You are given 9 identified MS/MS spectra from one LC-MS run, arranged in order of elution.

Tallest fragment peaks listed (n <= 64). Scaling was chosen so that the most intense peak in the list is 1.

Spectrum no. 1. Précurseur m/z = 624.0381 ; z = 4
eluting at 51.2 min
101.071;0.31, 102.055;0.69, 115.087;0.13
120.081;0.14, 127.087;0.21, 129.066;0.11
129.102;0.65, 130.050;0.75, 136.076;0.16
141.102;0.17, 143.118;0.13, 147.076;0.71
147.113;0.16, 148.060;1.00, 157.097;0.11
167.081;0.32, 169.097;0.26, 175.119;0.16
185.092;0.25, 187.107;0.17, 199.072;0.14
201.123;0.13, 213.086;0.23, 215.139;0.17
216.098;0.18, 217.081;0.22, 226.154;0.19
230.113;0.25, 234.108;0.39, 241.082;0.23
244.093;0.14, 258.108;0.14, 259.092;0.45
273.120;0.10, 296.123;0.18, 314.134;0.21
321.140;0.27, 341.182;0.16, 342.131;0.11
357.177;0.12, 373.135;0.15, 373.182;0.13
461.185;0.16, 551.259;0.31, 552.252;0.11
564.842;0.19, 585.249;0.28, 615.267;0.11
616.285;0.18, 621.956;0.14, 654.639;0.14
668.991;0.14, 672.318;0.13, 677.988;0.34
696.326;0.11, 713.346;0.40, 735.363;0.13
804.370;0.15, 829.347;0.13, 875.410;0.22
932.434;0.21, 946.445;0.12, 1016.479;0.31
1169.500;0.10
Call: KPDKEDPDEDKPKPDEPAPSEE picked at isotope +1
ID confidence: fairly high, 90%
Molecular formula: C105H162N26O44
Explained intensity: 40%
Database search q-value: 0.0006
Order not fixed by the main ion series: K1-P2, E5-D6, P7-D10, K11-E16, P17-A18, P19-E21
What each peak is:
148.060  y1
130.050  y1-18
102.055  imm. E
259.092  y2-18
713.346  b6
677.988  b18^3+
1016.479  b18^2+
585.249  b10^2+
932.434  b16^2+
314.134  internal-PSE
226.154  b2
296.123  internal-PSE-18
461.185  y4
341.182  b3
621.956  b16^3+
357.177  b6^2+
157.097  b4^3+
342.131  internal-EDP
696.326  b6-17
1169.500  b10

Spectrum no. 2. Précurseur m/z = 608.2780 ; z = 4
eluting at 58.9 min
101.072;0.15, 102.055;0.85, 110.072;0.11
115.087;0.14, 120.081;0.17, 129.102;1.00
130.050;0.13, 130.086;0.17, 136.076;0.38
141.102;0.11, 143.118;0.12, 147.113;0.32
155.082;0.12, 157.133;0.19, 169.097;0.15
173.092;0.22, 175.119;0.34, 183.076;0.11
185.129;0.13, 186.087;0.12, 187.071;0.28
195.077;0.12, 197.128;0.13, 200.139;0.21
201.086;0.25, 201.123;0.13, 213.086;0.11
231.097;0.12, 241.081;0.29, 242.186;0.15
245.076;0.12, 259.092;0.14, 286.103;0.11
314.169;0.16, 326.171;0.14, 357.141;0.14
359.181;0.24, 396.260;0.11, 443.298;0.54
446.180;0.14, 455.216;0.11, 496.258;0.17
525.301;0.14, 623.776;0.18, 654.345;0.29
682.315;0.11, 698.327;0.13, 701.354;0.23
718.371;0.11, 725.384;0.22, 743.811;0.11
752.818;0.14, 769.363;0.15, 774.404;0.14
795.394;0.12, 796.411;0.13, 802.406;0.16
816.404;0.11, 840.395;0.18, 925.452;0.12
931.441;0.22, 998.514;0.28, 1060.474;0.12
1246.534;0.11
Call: KAPVEEAAEEEGEEDEEDPAKK picked at isotope +1
ID confidence: high, 99%
Molecular formula: C100H157N25O45
Explained intensity: 43%
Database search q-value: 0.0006
Order not fixed by the main ion series: K1-A2, P3-V4, G12-E13, E16-D18, P19-K21
What each peak is:
129.102  y1-18
102.055  imm. E
443.298  y4
147.113  y1
654.345  b6
725.384  b7
931.441  y8
200.139  b2
623.776  y11^2+
130.086  y1-17
525.301  b5
752.818  y13^2+
326.171  internal-PVE
796.411  b8
1060.474  y9
925.452  b9
455.216  internal-PVEE
1246.534  y11
396.260  b4
743.811  y13-18^2+
816.404  y7

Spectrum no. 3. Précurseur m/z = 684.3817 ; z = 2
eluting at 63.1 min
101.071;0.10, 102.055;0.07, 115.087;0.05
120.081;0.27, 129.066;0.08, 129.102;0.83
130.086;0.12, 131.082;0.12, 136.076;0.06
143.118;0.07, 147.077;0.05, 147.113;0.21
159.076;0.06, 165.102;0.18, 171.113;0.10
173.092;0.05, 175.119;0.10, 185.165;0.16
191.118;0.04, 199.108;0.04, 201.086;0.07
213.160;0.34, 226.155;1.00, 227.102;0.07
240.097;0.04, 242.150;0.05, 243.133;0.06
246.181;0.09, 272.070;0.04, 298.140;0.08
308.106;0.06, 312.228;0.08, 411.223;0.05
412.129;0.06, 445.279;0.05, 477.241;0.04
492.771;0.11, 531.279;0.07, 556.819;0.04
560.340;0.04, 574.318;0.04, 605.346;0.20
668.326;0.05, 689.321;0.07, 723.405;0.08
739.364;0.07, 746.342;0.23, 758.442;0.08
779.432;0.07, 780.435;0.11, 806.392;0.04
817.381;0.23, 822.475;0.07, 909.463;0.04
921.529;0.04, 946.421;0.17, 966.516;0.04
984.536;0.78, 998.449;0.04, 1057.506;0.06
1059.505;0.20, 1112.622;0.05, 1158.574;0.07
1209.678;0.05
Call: SAPKPEAIEQAVK
ID confidence: high, 99%
Molecular formula: C60H102N16O20
Precursor mass error: +2.4 ppm
Explained intensity: 40%
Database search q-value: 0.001
Order not fixed by the main ion series: S1-A2, P5-E6, A7-I8, Q10-A11
What each peak is:
129.102  y1-18
984.536  y9
147.113  y1
605.346  y11^2+
130.086  y1-17
131.082  a2
492.771  y9^2+
101.071  imm. Q
246.181  y2
298.140  internal-PEA
758.442  y7
102.055  imm. E
159.076  b2
411.223  internal-PEAI
445.279  y4
1209.678  y11
668.326  internal-PEAIEQ
1112.622  y10
574.318  y5
556.819  y10^2+
966.516  y9-18

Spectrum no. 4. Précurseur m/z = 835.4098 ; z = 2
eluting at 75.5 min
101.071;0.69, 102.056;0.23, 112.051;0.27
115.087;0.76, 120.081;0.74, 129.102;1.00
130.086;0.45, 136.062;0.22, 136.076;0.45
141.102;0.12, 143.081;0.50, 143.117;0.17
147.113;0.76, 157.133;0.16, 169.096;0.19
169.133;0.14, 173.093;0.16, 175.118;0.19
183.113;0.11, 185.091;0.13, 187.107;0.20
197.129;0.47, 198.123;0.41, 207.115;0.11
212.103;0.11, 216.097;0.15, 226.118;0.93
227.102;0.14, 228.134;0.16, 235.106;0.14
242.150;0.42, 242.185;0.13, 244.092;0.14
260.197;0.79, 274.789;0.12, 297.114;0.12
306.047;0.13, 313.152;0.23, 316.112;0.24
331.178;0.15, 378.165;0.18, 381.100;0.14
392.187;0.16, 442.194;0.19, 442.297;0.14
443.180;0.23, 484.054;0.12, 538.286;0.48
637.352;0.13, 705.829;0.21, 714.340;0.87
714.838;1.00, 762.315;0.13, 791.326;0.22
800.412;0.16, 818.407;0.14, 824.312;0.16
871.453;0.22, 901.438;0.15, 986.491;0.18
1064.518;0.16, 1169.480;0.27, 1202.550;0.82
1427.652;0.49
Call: AAVPQSEDAYVYDIK picked at isotope +1
ID confidence: high, 99%
Molecular formula: C75H113N17O26
Explained intensity: 59%
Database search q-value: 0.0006
Order not fixed by the main ion series: P4-Q5, S6-E7, Y12-D13
What each peak is:
714.838  y12^2+ isotope
129.102  y1-18
714.340  y12^2+
1202.550  y10
260.197  y2
115.087  a2
147.113  y1
101.071  imm. Q
143.081  b2
1427.652  y12
538.286  y4
136.076  imm. Y
130.086  y1-17
242.150  b3
316.112  internal-EDA
102.056  imm. E
313.152  internal-PQS
871.453  y7
705.829  y12-17^2+
442.194  internal-PQSE
986.491  y8
378.165  internal-VYD
800.412  y6
637.352  y5
242.185  y2-18

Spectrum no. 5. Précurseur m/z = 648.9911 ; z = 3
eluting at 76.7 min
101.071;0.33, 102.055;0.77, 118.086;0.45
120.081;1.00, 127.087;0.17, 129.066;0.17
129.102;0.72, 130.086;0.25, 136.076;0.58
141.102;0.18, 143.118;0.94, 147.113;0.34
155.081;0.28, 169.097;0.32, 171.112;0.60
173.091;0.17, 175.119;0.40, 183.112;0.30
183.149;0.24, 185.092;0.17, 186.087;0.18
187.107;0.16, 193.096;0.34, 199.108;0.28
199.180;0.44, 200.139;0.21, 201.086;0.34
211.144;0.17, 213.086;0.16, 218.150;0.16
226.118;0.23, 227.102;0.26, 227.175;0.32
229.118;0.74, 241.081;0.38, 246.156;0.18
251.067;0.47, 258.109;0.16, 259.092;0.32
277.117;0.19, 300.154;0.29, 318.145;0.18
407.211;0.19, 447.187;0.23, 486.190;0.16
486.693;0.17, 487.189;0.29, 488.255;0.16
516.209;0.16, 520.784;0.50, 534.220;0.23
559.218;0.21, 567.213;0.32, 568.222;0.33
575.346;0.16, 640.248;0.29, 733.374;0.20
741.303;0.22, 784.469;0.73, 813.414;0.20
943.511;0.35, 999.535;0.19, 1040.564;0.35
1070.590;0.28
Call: AVEAPGYESPPLSEEVAAK picked at isotope +1
ID confidence: fairly high, 90%
Molecular formula: C86H134N20O31
Explained intensity: 35%
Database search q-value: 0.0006
Order not fixed by the main ion series: A1-V2, A4-S9, P11-L12, S13-A17
What each peak is:
143.118  a2
102.055  imm. E
129.102  y1-18
171.112  b2
136.076  imm. Y
520.784  y10^2+
943.511  y9
1040.564  y10
147.113  y1
300.154  b3
130.086  y1-17
447.187  internal-PGYE
226.118  internal-APG
534.220  internal-PGYES
200.139  y2-18
733.374  y7
318.145  internal-PGY
218.150  y2

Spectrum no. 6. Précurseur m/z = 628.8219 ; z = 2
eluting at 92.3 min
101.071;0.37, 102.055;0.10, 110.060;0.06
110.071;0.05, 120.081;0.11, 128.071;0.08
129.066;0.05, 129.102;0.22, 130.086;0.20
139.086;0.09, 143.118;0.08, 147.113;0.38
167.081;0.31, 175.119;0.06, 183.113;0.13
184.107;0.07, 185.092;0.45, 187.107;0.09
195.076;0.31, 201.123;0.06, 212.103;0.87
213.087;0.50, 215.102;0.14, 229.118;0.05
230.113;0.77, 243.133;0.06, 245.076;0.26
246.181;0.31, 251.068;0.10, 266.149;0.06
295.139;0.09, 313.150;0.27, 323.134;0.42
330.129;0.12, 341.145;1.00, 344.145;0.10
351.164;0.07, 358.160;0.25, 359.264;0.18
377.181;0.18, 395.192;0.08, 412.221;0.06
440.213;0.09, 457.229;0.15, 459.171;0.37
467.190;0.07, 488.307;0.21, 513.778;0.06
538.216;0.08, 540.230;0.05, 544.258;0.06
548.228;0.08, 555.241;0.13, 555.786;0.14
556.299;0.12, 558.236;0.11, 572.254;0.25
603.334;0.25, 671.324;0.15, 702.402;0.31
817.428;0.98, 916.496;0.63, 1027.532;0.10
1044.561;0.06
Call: (+26)-EGQVDVDELVK
ID confidence: fairly high, 85%
Precursor mass error: -0.3 ppm
Explained intensity: 68%
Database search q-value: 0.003
Order not fixed by the main ion series: E1-G2
What each peak is:
341.145  b3
817.428  y7
916.496  y8
213.087  b2
185.092  a2
323.134  b3-18
147.113  y1
101.071  imm. Q
459.171  internal-DVDE
195.076  b2-18
246.181  y2
702.402  y6
313.150  a3
245.076  internal-DE
603.334  y5
358.160  internal-DEL
129.102  y1-18
488.307  y4
130.086  y1-17
359.264  y3
457.229  internal-VDEL
215.102  internal-VD
555.241  b5
330.129  internal-DVD
344.145  internal-VDE
102.055  imm. E
1027.532  y9-17
187.107  internal-VD-28
440.213  b4
538.216  b5-17
128.071  a1
412.221  a4
513.778  y9-18^2+
1044.561  y9
243.133  internal-EL

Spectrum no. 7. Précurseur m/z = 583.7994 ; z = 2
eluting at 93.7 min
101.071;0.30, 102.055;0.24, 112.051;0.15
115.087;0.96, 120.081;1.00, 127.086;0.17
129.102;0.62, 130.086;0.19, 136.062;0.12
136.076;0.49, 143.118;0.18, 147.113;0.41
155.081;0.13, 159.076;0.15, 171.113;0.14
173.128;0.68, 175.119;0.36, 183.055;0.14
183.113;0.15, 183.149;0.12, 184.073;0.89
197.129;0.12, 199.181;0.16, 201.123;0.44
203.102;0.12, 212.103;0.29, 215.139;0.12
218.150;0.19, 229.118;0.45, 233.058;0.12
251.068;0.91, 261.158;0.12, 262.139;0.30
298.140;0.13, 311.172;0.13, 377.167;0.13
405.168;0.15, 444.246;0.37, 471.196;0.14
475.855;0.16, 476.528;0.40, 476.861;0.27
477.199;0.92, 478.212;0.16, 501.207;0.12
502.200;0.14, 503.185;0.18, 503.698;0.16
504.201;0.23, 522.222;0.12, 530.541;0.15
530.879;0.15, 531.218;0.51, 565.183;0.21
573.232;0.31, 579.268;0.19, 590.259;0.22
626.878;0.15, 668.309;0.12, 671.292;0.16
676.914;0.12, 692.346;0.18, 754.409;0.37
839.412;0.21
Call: IDVFLTTN(deam)DK
ID confidence: high, 98%
Molecular formula: C52H83N11O19
Precursor mass error: -2.1 ppm
Explained intensity: 24%
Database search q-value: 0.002
Order not fixed by the main ion series: I1-D2
What each peak is:
120.081  imm. F
129.102  y1-18
229.118  b2
201.123  a2
147.113  y1
262.139  y2
839.412  y7
579.268  y5
130.086  y1-17
692.346  y6
478.212  y4
377.167  y3

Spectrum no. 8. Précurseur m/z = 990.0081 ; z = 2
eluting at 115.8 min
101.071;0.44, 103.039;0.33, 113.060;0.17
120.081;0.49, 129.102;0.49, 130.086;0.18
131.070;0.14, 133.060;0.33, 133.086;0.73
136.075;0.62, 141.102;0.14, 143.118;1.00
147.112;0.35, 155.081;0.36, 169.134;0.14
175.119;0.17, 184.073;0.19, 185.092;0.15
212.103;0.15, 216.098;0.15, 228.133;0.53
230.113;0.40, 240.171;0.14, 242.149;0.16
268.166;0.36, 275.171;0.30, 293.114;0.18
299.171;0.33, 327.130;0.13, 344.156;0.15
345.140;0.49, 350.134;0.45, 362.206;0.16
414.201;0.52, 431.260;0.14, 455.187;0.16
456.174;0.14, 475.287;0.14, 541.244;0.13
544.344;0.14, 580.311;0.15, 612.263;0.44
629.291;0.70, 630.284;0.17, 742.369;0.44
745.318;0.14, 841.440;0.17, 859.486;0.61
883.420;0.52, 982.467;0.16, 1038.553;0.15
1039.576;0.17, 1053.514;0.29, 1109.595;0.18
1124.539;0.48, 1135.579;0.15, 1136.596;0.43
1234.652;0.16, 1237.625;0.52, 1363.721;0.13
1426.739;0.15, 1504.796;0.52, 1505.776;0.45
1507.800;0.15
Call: QTDQPGIIAAVSSEFASQK picked at isotope +2
ID confidence: high, 99%
Molecular formula: C85H137N23O31
Explained intensity: 37%
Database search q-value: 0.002
Order not fixed by the main ion series: Q1-T2, P5-I7, S12-E14, F15-A16
What each peak is:
883.420  y8
1504.796  y15
1237.625  y12
129.102  y1-18
120.081  imm. F
345.140  b3
1124.539  y11
101.071  a1
230.113  b2
268.166  internal-PGI
147.112  y1
275.171  y2
1053.514  y10
130.086  y1-17
362.206  y3
982.467  y9
455.187  b4-18
242.149  internal-AAV
212.103  b2-18
580.311  y5
456.174  b4-17
327.130  b3-18

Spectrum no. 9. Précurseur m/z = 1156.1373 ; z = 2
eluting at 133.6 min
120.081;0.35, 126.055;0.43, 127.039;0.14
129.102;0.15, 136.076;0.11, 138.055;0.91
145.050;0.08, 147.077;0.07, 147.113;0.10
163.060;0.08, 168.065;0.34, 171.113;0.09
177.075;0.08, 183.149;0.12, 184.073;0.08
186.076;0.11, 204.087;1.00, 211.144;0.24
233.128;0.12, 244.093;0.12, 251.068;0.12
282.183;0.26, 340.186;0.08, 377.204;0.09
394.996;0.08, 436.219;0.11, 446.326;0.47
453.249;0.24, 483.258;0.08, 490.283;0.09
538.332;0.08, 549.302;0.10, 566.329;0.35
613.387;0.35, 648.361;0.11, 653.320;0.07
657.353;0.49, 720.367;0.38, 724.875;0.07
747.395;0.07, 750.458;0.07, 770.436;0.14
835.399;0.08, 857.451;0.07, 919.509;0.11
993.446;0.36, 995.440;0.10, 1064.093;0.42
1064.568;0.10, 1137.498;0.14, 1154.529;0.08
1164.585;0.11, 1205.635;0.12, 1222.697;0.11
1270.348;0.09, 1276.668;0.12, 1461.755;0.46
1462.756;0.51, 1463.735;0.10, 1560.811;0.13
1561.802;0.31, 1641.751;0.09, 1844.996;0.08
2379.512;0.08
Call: ALPLAGNIVGGAAGSAAGTLSALTEK picked at isotope +1
ID confidence: fairly high, 90%
Molecular formula: C100H172N28O34
Explained intensity: 22%
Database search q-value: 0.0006
Order not fixed by the main ion series: A1-P3, L4-A5, G6-I8, G10-A12, G14-A17, G18-L20, S21-A22, T24-E25
What each peak is:
1462.756  y17 isotope
1461.755  y17
1561.802  y18 isotope
282.183  b3
129.102  y1-18
1560.811  y18
1205.635  y13
1276.668  y14
648.361  y6
919.509  y9
147.113  y1
377.204  y3
490.283  y4
1844.996  y21
750.458  b8

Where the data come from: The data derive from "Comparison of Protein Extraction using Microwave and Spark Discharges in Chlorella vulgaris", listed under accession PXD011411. Sample from Chlorella vulgaris. The study compares protein extraction from the green alga Chlorella vulgaris by classical microwave treatment and by a self-developed spark discharge (plasma), and looks at protein modifications to judge which method is gentler. Proteins were recovered from the supernatant and the pellet, processed either directly after treatment or after 2 h incubation on ice. Sample details: material: whole cells; treatment: spark discharge; extract: pellet; time: directly processed. Enzyme used for proteolysis: trypsin. MS2 spectra: HCD, acquired on Q Exactive.